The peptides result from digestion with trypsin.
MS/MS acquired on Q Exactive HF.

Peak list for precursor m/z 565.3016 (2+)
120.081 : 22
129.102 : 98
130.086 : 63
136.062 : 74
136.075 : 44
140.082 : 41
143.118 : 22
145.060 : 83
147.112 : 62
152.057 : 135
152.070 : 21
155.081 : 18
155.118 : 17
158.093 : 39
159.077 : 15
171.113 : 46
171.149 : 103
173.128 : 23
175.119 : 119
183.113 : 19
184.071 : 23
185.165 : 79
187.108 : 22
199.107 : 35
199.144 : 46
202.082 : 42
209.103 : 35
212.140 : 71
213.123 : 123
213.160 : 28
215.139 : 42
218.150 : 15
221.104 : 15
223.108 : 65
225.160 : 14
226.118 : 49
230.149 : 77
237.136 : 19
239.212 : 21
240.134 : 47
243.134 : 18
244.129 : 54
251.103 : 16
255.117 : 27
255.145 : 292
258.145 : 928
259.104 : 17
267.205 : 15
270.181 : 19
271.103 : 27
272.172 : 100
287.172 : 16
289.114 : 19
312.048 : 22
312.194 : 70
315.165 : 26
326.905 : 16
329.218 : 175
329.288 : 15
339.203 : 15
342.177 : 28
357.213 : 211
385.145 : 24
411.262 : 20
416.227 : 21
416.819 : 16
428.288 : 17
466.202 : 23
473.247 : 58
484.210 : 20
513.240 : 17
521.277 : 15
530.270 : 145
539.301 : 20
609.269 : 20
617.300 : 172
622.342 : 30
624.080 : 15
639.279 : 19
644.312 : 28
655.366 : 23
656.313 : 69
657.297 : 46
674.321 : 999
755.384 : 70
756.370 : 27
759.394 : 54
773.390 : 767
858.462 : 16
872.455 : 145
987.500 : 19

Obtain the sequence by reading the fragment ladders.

The precursor at m/z 565.3016, charge 2+, has a neutral mass of 1128.589 Da.

y ions: C-terminus first, starting mass water plus a proton (19.018):
y1 175.119: +156.101 = R
y2 272.172: +97.053 = P
y4 416.227: +144.055 = possibly G + S
y5 473.247: +57.020 = G
y6 530.270: +57.023 = G
y7 617.300: +87.030 = S
y8 674.321: +57.021 = G
y9 773.390: +99.069 = V
y10 872.455: +99.065 = V
Spacing between the final y ion and MH+: 257.14 = possibly E + K, or R + T

b-ion series, N-terminus onward, starting at 1.007 (a proton):
b2 145.060: +144.053 = possibly G + S
b3 258.145: +113.085 = L/I
b4 357.213: +99.068 = V

Partial sequence: {144.053}LVVGSGG{144.055}PR. Each L may be isoleucine.

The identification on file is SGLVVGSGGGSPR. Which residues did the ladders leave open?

144.053 = SG (calculated 144.053)
144.055 = GS (calculated 144.053)
Calculated mass 1128.589 Da; observed 1128.589 Da.

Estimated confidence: very high, 99%
Fragment annotation:
143.118 → int GL-CO
145.060 → b2
158.093 → y1-NH3
171.113 → int GL
171.149 → int VV-CO
175.119 → y1
184.071 → int GSG-H2O
185.165 → int LV-CO
199.144 → int VV
202.082 → int GSG
213.160 → int LV
226.118 → int VGS-H2O
230.149 → a3
240.134 → b3-H2O
244.129 → int VGS
255.145 → y2-NH3
258.145 → b3
259.104 → int GSGG
270.181 → int GLV
272.172 → y2
329.218 → a4
339.203 → b4-H2O
342.177 → y3-NH3
357.213 → b4
416.227 → y4
473.247 → y5
513.240 → y6-NH3
530.270 → y6
617.300 → y7
656.313 → y8-H2O
657.297 → y8-NH3
674.321 → y8
755.384 → y9-H2O
756.370 → y9-NH3
773.390 → y9
872.455 → y10